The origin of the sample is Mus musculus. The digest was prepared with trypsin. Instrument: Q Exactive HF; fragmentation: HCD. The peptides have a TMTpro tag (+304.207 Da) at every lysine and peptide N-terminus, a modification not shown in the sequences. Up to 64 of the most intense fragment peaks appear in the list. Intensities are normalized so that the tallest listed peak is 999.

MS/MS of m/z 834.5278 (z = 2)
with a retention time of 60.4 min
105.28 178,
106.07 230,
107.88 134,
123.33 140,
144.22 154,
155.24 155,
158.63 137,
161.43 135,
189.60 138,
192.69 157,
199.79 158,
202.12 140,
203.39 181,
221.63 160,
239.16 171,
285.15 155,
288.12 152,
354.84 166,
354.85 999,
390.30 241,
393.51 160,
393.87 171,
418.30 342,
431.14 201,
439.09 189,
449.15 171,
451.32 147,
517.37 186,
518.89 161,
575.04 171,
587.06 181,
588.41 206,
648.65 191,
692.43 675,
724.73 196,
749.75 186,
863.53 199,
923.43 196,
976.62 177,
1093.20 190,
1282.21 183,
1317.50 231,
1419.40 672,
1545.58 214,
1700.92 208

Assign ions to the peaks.
a1	390.30
b1	418.30
y1	451.32
b2	517.37
b3	588.41
y4	692.43
b5	863.53
b6	976.62

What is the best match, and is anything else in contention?
1. LVAFQLPGSK (secure)